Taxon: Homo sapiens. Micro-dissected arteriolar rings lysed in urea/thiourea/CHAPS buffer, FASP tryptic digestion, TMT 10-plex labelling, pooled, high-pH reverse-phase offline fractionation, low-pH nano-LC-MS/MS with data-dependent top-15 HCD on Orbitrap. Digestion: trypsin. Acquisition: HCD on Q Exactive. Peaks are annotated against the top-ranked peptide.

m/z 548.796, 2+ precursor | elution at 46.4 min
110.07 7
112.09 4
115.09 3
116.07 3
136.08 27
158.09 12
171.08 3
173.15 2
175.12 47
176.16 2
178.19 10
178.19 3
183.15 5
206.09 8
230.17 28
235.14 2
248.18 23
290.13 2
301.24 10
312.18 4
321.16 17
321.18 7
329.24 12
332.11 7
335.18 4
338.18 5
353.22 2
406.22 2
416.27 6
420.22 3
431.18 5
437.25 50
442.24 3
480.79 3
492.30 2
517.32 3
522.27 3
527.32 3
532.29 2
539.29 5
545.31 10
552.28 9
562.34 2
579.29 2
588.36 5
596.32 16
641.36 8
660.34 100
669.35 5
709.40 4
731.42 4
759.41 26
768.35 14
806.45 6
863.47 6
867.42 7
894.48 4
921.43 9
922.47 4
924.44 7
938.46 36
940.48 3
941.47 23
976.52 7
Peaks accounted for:
y1 +R: 175.12
y2 +Y: 338.18
y3 +V: 437.25
y4 +D: 552.28
y6 +SE: 768.35
b1 +(+229.16)-V: 329.24
b2 +S: 416.27
b3 +E: 545.31
b4 +D: 660.34
b5 +V: 759.41
b6 +Y: 922.47
y1-NH3: 158.09
y2-NH3: 321.16
a1: 301.24
a3: 517.32
a5: 731.42
a6: 894.48
SED internal: 332.11
SEDV internal: 431.18
Imm-R-NH3: 112.09
Imm-Y: 136.08
tag ion: 230.17
Candidate: (+229.16)-VSEDVYR
ID confidence: firm, 99%
Molecular formula: C45[13C]4H78N11[15N]O16
Explained intensity: 60%
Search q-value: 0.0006
Source protein: Carnitine O-acetyltransferase (CRAT, P43155)
Protein positions: 295-301
Order taken from the database: none